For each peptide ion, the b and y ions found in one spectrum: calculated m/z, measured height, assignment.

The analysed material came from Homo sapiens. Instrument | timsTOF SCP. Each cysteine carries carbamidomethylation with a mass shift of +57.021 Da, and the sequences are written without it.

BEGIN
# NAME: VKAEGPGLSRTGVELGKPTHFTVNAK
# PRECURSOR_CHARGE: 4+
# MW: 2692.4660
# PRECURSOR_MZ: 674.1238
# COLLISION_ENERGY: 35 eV
m/z	int [%]	label
332.193	74	y3
428.250	48	b4
507.772	8	y9^2
532.309	100	y5
577.320	68	b12^2
626.854	78	b13^2
679.377	78	y6
747.917	79	b15^2
752.430	18	b8
799.438	99	y15^2
1014.537	29	y9
END

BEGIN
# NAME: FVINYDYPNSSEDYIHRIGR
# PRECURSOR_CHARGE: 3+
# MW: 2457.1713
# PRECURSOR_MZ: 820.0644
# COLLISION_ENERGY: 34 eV
m/z	int [%]	label
247.144	47	b2
360.228	27	b3
457.770	60	y7^2
474.271	53	b4
637.334	38	b5
752.361	36	b6
772.384	100	y13^2
853.916	60	y14^2
911.429	54	y15^2
915.425	35	b7
992.961	80	y16^2
1049.983	39	y17^2
1106.525	39	y18^2
1142.537	5	b19^2
1213.552	28	b10
END

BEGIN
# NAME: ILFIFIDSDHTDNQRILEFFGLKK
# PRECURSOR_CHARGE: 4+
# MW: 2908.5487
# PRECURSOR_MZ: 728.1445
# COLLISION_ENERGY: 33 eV
m/z	int [%]	label
227.175	46	b2
275.208	43	y2
374.244	100	b3
487.328	32	b4
634.396	27	b5
747.480	33	b6
804.449	33	y13^2
1082.045	58	y18^2
END

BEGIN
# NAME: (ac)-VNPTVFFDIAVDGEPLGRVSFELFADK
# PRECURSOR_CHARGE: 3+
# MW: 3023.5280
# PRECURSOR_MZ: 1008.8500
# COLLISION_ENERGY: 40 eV
m/z	int [%]	label
256.129	28	b2
333.177	62	y3
353.182	66	b3
454.230	100	b4
480.245	58	y4
553.298	60	b5
593.329	31	y5
700.366	52	b6
722.372	44	y6
939.983	91	y17^2
956.472	69	y8
962.462	43	b8
975.502	46	y18^2
1089.557	42	y20^2
1163.092	50	y21^2
1236.626	82	y22^2
END

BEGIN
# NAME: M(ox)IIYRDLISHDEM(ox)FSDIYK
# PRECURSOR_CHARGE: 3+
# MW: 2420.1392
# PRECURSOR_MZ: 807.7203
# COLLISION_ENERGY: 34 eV
m/z	int [%]	label
310.176	55	y2
347.191	66	b5^2
423.260	46	y3
517.789	40	b8^2
538.287	6	y4
625.319	32	y5
629.834	55	b10^2
650.779	43	y10^2
687.348	100	b11^2
694.295	34	y11^2
751.869	38	b12^2
772.388	33	y6
807.379	52	y13^2
808.402	72	b6
919.423	25	y7
999.950	45	b16^2
1034.570	19	b8
1048.466	36	y8
1056.492	33	b17^2
1081.017	43	y17^2
1138.024	51	b18^2
END

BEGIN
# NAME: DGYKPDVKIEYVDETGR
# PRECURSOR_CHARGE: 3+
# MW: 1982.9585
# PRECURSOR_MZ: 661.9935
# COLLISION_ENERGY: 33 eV
m/z	int [%]	label
167.098	3	y3^2
333.188	53	y3
336.119	19	b3
338.667	38	y6^2
420.198	8	y7^2
462.231	32	y4
464.214	19	b4
508.774	32	b9^2
541.262	50	y9^2
561.267	17	b5
573.295	65	b10^2
577.258	100	y5
605.309	27	y10^2
654.827	36	b11^2
654.843	63	y11^2
676.294	62	b6
676.326	77	y6
704.361	10	b12^2
760.883	43	y13^2
761.875	40	b13^2
775.362	22	b7
824.931	28	y14^2
826.396	35	b14^2
839.389	53	y7
903.457	33	b8
968.432	9	y8
1081.516	8	y9
1145.584	26	b10
1308.679	18	y11
END

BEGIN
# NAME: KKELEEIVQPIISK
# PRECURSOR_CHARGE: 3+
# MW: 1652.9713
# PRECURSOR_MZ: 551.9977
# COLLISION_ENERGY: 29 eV
m/z	int [%]	label
379.208	100	b6^2
460.313	62	y4
557.366	52	y5
685.424	32	y6
784.493	71	y7
969.562	62	b8
END

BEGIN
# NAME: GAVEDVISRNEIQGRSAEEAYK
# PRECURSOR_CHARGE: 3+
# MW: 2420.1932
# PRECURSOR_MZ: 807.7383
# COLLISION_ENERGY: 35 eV
m/z	int [%]	label
310.176	65	y2
381.213	100	y3
472.204	67	b5
585.791	51	b11^2
626.320	63	y11^2
710.336	47	y6
747.863	81	y13^2
1056.519	88	b20^2
1138.051	71	b21^2
1138.549	19	y10
1147.075	53	y20^2
1170.575	17	b11
END

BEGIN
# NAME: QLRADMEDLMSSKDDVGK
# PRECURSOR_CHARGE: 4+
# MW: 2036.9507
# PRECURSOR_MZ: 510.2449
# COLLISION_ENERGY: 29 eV
m/z	int [%]	label
303.203	8	y3
418.211	52	y8^2
422.703	48	b7^2
480.216	56	b8^2
483.732	100	y9^2
533.257	79	y5
540.274	30	y10^2
584.315	35	b5
597.787	45	y11^2
602.278	21	b10^2
661.352	23	y6
715.356	29	b6
748.384	40	y7
810.871	37	b14^2
835.416	31	y8
966.456	23	y9
END

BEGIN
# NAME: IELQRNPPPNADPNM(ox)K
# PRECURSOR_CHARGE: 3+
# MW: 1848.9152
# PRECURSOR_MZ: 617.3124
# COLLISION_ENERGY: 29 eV
m/z	int [%]	label
243.134	29	b2
377.714	68	b6^2
408.191	24	y3
426.240	60	b7^2
451.705	53	y8^2
474.767	70	b8^2
500.232	46	y9^2
505.244	97	y4
523.293	42	b9^2
548.758	73	y10^2
620.271	23	y5
640.378	11	b5
673.347	52	b12^2
683.830	43	y12^2
691.308	26	y6
747.860	6	y13^2
754.421	100	b6
804.402	56	y14^2
805.351	39	y7
851.473	40	b7
868.923	39	y15^2
902.404	31	y8
999.456	33	y9
1096.509	30	y10
END

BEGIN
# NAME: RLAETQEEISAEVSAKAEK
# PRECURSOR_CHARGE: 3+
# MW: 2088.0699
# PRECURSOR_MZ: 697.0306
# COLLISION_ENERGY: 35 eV
m/z	int [%]	label
270.192	34	b2
479.235	50	b8^2
510.272	65	y10^2
546.325	68	y5
571.320	70	b5
633.357	55	y6
699.378	45	b6
732.425	58	y7
828.421	43	b7
932.505	43	y9
957.464	11	b8
1019.537	100	y10
END

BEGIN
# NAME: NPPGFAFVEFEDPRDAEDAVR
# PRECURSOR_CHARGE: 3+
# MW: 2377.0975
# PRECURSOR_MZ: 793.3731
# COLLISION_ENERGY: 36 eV
m/z	int [%]	label
309.156	52	b3
345.224	100	y3
366.177	15	b4
513.246	62	b5
514.760	78	y9^2
584.283	69	b6
636.794	40	y11^2
774.850	95	y13^2
775.358	76	y7
824.384	70	y14^2
897.918	88	y15^2
933.437	76	y16^2
1028.512	55	y9
1035.482	88	y18^2
1084.008	93	y19^2
1350.600	55	b12
END

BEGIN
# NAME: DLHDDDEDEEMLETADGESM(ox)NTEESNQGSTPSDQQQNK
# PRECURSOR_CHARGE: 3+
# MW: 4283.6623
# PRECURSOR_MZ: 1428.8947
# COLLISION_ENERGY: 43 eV
m/z	int [%]	label
481.204	32	b4
760.358	50	y6
824.364	100	y15^2
944.443	63	y8
1206.496	82	y22^2
1317.603	31	y12
1350.052	50	y25^2
END